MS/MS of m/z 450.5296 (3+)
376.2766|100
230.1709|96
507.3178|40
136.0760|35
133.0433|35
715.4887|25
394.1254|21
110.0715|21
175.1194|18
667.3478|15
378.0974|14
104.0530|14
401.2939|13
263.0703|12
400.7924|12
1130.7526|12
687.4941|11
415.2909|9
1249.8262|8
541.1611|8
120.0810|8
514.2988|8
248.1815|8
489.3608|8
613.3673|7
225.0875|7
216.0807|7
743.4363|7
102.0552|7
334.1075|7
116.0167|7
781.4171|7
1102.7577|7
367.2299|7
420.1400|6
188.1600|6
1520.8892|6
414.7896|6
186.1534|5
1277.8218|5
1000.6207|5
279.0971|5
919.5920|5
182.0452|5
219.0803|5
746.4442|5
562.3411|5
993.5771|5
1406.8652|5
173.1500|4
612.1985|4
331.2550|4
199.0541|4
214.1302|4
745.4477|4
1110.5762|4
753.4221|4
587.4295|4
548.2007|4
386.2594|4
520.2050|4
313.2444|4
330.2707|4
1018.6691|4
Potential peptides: {"YDDM[+15.9949]AAC[+57.0215]MK[+229.1629]": "high"}
Formula: C52[13C]4H89N12[15N]O19S3; Theoretical neutral mass: 1348.5664 Da; Explained intensity: 52%; Backbone bonds with an ion: 7 of 8; Species: Homo sapiens; Order not fixed by the main ion series: Y1-D2
Identified fragments: 376.28 y1 +K[+229.1629] | 507.32 y2 +M | 667.35 y3 +C[+57.0215] | 279.10 b2 +YD | 394.13 b3 +D | 541.16 b4 +M[+15.9949] | 612.20 b5 +A | 548.20 b5-CH4SO | 334.11 internal DM[+15.9949]A | 378.10 internal DDM[+15.9949] | 104.05 immonium M | 133.04 immonium C(cam) | 136.08 immonium Y | 230.17 whole tag

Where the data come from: The sample analysed here came from Homo sapiens. Enzyme used for proteolysis: trypsin. Data were collected on Q Exactive HF-X. Fragment peaks have been charge-reduced to 1+ wherever their charge could be determined.